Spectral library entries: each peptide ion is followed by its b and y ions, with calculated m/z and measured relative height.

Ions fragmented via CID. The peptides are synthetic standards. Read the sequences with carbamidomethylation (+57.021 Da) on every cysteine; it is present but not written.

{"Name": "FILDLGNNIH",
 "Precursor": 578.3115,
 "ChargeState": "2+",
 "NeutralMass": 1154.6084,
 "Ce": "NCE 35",
 "masses": [261.160, 269.161, 277.638, 334.180, 374.244, 383.204, 448.235, 489.271, 497.247, 504.777, 554.268, 602.355, 659.376, 667.352, 773.419, 782.379, 887.462, 895.463, 1000.546, 1008.547],
 "heights": [34, 2, 1, 1, 12, 4, 23, 27, 12, 4, 65, 24, 8, 26, 2, 44, 2, 100, 5, 1],
 "ann": ["b(2)", "y(2)", "y(5)^2+", "y(6)^2+", "b(3)", "y(3)", "y(8)^2+", "b(4)", "y(4)", "y(9)^2+", "y(5)", "b(5)", "b(6)", "y(6)", "b(7)", "y(7)", "b(8)", "y(8)", "b(9)", "y(9)"]}

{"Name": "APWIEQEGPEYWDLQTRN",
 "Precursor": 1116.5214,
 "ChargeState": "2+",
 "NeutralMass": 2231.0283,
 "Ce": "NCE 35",
 "masses": [355.176, 390.210, 468.261, 518.268, 597.303, 631.352, 661.312, 725.362, 746.379, 754.344, 818.374, 854.404, 882.895, 911.426, 932.458, 939.437, 1008.479, 1032.477, 1050.495, 1081.003, 1095.522, 1137.521, 1224.564, 1300.584, 1321.617, 1378.639, 1486.664, 1507.681, 1601.691, 1635.740, 1714.775, 1764.782, 1842.833, 1877.866, 1943.881],
 "heights": [5, 6, 5, 13, 9, 28, 1, 10, 32, 1, 2, 29, 1, 15, 36, 3, 1, 15, 16, 9, 24, 8, 3, 15, 50, 100, 14, 31, 18, 20, 8, 22, 7, 9, 1],
 "ann": ["b(3)", "y(3)", "b(4)", "y(4)", "b(5)", "y(5)", "y(10)^2+", "b(6)", "y(6)", "y(12)^2+", "y(13)^2+", "b(7)", "y(14)^2+", "b(8)", "y(7)", "y(15)^2+", "b(9)", "y(16)^2+", "b(17)^2+", "y(17)^2+", "y(8)", "b(10)", "y(9)", "b(11)", "y(10)", "y(11)", "b(12)", "y(12)", "b(13)", "y(13)", "b(14)", "y(14)", "b(15)", "y(15)", "b(16)"]}

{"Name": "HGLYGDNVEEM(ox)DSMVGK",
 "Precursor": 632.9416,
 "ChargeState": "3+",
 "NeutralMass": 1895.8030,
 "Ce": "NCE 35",
 "masses": [195.088, 204.134, 236.121, 261.141, 303.203, 308.172, 322.145, 379.167, 392.172, 428.701, 434.243, 456.694, 471.235, 493.222, 521.215, 521.275, 528.257, 557.744, 570.749, 636.302, 643.283, 685.284, 688.775, 713.795, 732.291, 757.326, 783.338, 797.811, 847.345, 851.869, 856.395, 912.380, 985.437, 1041.423, 1114.480, 1140.491, 1261.515, 1376.542, 1463.574, 1594.615],
 "heights": [1, 11, 1, 1, 10, 1, 1, 2, 2, 19, 4, 8, 4, 11, 18, 18, 1, 5, 4, 1, 2, 1, 6, 1, 13, 20, 10, 25, 100, 1, 21, 17, 7, 19, 1, 1, 1, 1, 1, 1],
 "ann": ["b(2)", "y(2)", "b(4)^2+", "y(5)^2+", "y(3)", "b(3)", "b(6)^2+", "b(7)^2+", "y(7)^2+", "b(8)^2+", "y(4)", "y(8)^2+", "b(4)", "b(9)^2+", "y(9)^2+", "y(5)", "b(5)", "b(10)^2+", "y(10)^2+", "y(6)", "b(6)", "y(12)^2+", "b(12)^2+", "y(13)^2+", "b(13)^2+", "b(7)", "y(7)", "b(14)^2+", "b(15)^2+", "y(15)^2+", "b(8)", "y(8)", "b(9)", "y(9)", "b(10)", "y(10)", "b(11)", "b(12)", "b(13)", "b(14)"]}

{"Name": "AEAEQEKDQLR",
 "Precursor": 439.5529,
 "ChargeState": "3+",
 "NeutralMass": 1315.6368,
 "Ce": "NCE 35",
 "masses": [175.119, 201.087, 208.634, 266.148, 272.124, 288.203, 330.195, 393.685, 394.717, 401.167, 416.262, 451.199, 458.746, 515.228, 523.267, 529.225, 531.289, 558.786, 623.307, 658.268, 659.383, 786.363, 901.390, 916.485],
 "heights": [1, 10, 1, 1, 1, 1, 1, 1, 1, 1, 1, 1, 1, 1, 4, 1, 1, 100, 4, 1, 1, 1, 1, 1],
 "ann": ["y(1)", "b(2)", "y(3)^2+", "y(4)^2+", "b(3)", "y(2)", "y(5)^2+", "b(7)^2+", "y(6)^2+", "b(4)", "y(3)", "b(8)^2+", "y(7)^2+", "b(9)^2+", "y(8)^2+", "b(5)", "y(4)", "y(9)^2+", "y(10)^2+", "b(6)", "y(5)", "b(7)", "b(8)", "y(7)"]}

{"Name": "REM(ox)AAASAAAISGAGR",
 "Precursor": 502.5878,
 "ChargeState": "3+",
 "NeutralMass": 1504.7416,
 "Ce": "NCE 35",
 "masses": [152.092, 175.119, 217.097, 224.119, 232.140, 286.151, 288.134, 303.178, 351.698, 360.199, 367.169, 387.217, 402.687, 433.186, 438.206, 447.231, 466.251, 473.724, 530.266, 537.289, 560.315, 573.782, 602.293, 610.806, 631.352, 637.812, 646.298, 675.328, 702.389, 733.330, 773.426, 804.367, 860.458, 875.404, 931.496, 946.441, 1059.525, 1220.605],
 "heights": [1, 2, 1, 1, 7, 1, 1, 8, 1, 83, 1, 1, 6, 1, 21, 35, 2, 37, 67, 1, 22, 100, 7, 1, 11, 10, 3, 1, 4, 1, 1, 2, 1, 3, 1, 4, 1, 1],
 "ann": ["y(3)^2+", "y(1)", "b(3)^2+", "y(5)^2+", "y(2)", "b(2)", "b(5)^2+", "y(3)", "y(8)^2+", "y(4)", "b(7)^2+", "y(9)^2+", "b(8)^2+", "b(3)", "b(9)^2+", "y(5)", "y(11)^2+", "b(10)^2+", "b(11)^2+", "y(13)^2+", "y(6)", "b(12)^2+", "b(13)^2+", "y(14)^2+", "y(7)", "b(14)^2+", "b(6)", "y(15)^2+", "y(8)", "b(7)", "y(9)", "b(8)", "y(10)", "b(9)", "y(11)", "b(10)", "b(11)", "y(14)"]}

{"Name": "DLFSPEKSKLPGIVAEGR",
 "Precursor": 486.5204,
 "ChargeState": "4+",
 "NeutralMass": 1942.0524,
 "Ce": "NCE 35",
 "masses": [175.119, 181.095, 216.614, 229.118, 232.140, 266.148, 322.690, 344.850, 351.201, 361.183, 376.187, 376.224, 382.545, 414.896, 418.922, 432.220, 452.724, 456.269, 463.219, 471.598, 494.288, 516.772, 520.317, 523.298, 531.289, 560.271, 563.833, 572.321, 590.321, 610.016, 621.840, 644.373, 650.351, 689.314, 692.401, 701.394, 706.893, 740.928, 756.427, 791.946, 798.447, 817.409, 856.467, 904.441, 911.531, 914.520, 1032.536, 1039.626, 1126.658, 1145.620],
 "heights": [1, 1, 3, 5, 4, 11, 1, 1, 1, 12, 1, 1, 1, 1, 1, 32, 1, 1, 3, 3, 1, 1, 1, 2, 6, 1, 1, 100, 2, 1, 1, 1, 11, 1, 1, 1, 43, 1, 18, 1, 1, 1, 1, 1, 1, 1, 1, 1, 1, 1],
 "ann": ["y(1)", "y(3)^2+", "y(4)^2+", "b(2)", "y(2)", "y(5)^2+", "y(6)^2+", "b(9)^3+", "y(7)^2+", "y(3)", "b(3)", "y(11)^3+", "b(10)^3+", "b(11)^3+", "y(12)^3+", "y(4)", "b(8)^2+", "y(9)^2+", "b(4)", "b(13)^3+", "y(14)^3+", "b(9)^2+", "y(10)^2+", "y(15)^3+", "y(5)", "b(5)", "y(11)^2+", "y(16)^3+", "b(17)^3+", "y(17)^3+", "b(11)^2+", "y(6)", "b(12)^2+", "b(6)", "y(13)^2+", "y(7)", "b(13)^2+", "y(14)^2+", "b(14)^2+", "b(15)^2+", "y(8)", "b(7)", "b(16)^2+", "b(8)", "y(9)", "y(17)^2+", "b(9)", "y(10)", "y(11)", "b(10)"]}

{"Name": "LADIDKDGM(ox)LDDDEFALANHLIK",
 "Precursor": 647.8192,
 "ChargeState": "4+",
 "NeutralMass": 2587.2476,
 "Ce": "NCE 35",
 "masses": [185.128, 208.799, 260.197, 270.173, 300.155, 312.695, 328.684, 348.214, 373.281, 386.198, 404.756, 413.239, 462.574, 488.226, 500.916, 510.340, 513.808, 528.266, 578.330, 587.622, 602.282, 606.629, 624.383, 635.843, 659.795, 687.670, 693.357, 695.420, 717.309, 726.012, 739.332, 750.870, 771.388, 777.027, 807.412, 808.504, 825.728, 828.410, 855.364, 879.541, 880.930, 890.883, 909.441, 947.425, 966.954, 975.445, 1026.609, 1039.965, 1108.494, 1165.036, 1270.679, 1318.583],
 "heights": [3, 1, 1, 1, 14, 1, 1, 1, 2, 4, 2, 6, 1, 2, 1, 3, 3, 2, 2, 4, 5, 1, 6, 4, 1, 8, 11, 8, 1, 100, 4, 14, 1, 1, 15, 9, 94, 2, 4, 3, 3, 3, 6, 1, 4, 1, 1, 1, 1, 2, 1, 1],
 "ann": ["b(2)", "y(5)^3+", "y(2)", "y(7)^3+", "b(3)", "y(5)^2+", "b(6)^2+", "y(6)^2+", "y(3)", "b(7)^2+", "y(7)^2+", "b(4)", "y(12)^3+", "b(9)^2+", "y(13)^3+", "y(4)", "y(9)^2+", "b(5)", "y(10)^2+", "y(15)^3+", "b(11)^2+", "y(16)^3+", "y(5)", "y(11)^2+", "b(12)^2+", "y(18)^3+", "y(12)^2+", "y(6)", "b(13)^2+", "y(19)^3+", "b(20)^3+", "y(13)^2+", "b(7)", "b(21)^3+", "y(14)^2+", "y(7)", "y(22)^3+", "b(8)", "b(15)^2+", "y(8)", "y(15)^2+", "b(16)^2+", "y(16)^2+", "b(17)^2+", "y(17)^2+", "b(9)", "y(9)", "b(19)^2+", "b(20)^2+", "b(21)^2+", "y(11)", "b(12)"]}

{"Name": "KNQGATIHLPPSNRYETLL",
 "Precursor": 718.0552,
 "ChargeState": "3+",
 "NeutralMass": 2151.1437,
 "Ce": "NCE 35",
 "masses": [243.145, 245.186, 250.135, 346.234, 357.201, 371.204, 425.730, 428.225, 475.276, 482.272, 498.261, 499.262, 530.799, 546.788, 579.325, 595.314, 600.310, 622.841, 651.856, 679.862, 757.913, 794.441, 827.452, 839.445, 850.453, 862.970, 891.481, 903.966, 908.484, 954.490, 955.510, 963.537, 995.516, 1011.032, 1012.532, 1060.590, 1092.568, 1157.643, 1189.621, 1244.675, 1302.705, 1439.764],
 "heights": [1, 1, 1, 1, 1, 1, 21, 1, 1, 18, 1, 1, 3, 2, 1, 100, 1, 1, 9, 1, 1, 1, 1, 1, 7, 1, 2, 2, 1, 4, 2, 38, 1, 4, 25, 1, 6, 1, 28, 1, 2, 1],
 "ann": ["b(2)", "y(2)", "b(5)^2+", "y(3)", "b(7)^2+", "b(3)", "b(8)^2+", "b(4)", "y(4)", "b(9)^2+", "y(8)^2+", "b(5)", "b(10)^2+", "y(9)^2+", "b(11)^2+", "y(10)^2+", "b(6)", "b(12)^2+", "y(11)^2+", "b(13)^2+", "b(14)^2+", "y(6)", "y(14)^2+", "b(15)^2+", "b(8)", "y(15)^2+", "y(16)^2+", "b(16)^2+", "y(7)", "b(17)^2+", "y(17)^2+", "b(9)", "y(8)", "b(18)^2+", "y(18)^2+", "b(10)", "y(9)", "b(11)", "y(10)", "b(12)", "y(11)", "y(12)"]}

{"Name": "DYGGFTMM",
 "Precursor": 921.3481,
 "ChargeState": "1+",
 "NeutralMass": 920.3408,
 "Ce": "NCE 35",
 "masses": [279.098, 281.099, 336.119, 382.146, 393.140, 529.215, 540.209, 586.236, 641.257, 643.258, 772.297, 806.321],
 "heights": [1, 1, 1, 2, 2, 3, 18, 2, 35, 14, 100, 1],
 "ann": ["b(2)", "y(2)", "b(3)", "y(3)", "b(4)", "y(4)", "b(5)", "y(5)", "b(6)", "y(6)", "b(7)", "y(7)"]}